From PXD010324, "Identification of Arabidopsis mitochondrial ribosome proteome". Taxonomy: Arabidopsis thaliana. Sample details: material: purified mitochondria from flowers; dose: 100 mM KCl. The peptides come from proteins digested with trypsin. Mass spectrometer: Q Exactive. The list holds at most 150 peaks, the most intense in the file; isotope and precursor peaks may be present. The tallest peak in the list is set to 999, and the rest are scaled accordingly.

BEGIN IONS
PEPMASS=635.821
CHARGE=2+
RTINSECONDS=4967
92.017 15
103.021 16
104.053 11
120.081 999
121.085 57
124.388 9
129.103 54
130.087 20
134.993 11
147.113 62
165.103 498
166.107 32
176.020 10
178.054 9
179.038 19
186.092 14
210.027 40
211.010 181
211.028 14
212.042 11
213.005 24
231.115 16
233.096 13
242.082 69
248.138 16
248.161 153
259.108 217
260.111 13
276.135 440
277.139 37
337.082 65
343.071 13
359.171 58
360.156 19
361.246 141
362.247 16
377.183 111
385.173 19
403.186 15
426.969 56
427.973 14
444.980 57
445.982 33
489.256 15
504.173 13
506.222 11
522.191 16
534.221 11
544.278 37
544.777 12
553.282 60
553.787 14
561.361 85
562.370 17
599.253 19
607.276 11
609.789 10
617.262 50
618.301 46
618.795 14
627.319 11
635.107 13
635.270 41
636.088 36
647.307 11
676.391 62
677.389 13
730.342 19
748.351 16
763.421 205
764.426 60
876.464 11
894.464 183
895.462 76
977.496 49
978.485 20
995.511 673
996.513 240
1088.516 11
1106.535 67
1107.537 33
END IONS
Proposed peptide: FQTMSDSIITK
Confidence: 99%
Modified residues: none
Elemental formula: C55H91N13O19S
Cleavages seen: 8 of 10
Precursor neutral mass: 1269.627 Da
Interpreted peaks:
- 120.081: imm(F)
- 995.511: y9
- 276.135: b2
- 996.513: y9+i
- 259.108: b2-NH3
- 763.421: y7
- 894.464: y8
- 248.161: y2
- 361.246: y3
- 377.183: b3
- 561.361: y5
- 895.462: y8+i
- 676.391: y6
- 147.113: y1
- 553.282: y10-H2O²⁺
- 764.426: y7+i
- 359.171: b3-H2O
- 121.085: imm(F)+i
- 129.103: y1-H2O
- 977.496: y9-H2O
- 277.139: b2+i
- 978.485: y9-NH3
- 130.087: y1-NH3
- 360.156: b3-NH3
- 562.370: y5+i
- 362.247: y3+i
- 248.138: a2
- 403.186: SDSI internal
- 489.256: y9-H2O²⁺
- 553.787: y10-H2O²⁺+i
- 677.389: y6+i
- 260.111: b2-NH3+i
- 233.096: TM internal
- 104.053: imm(M)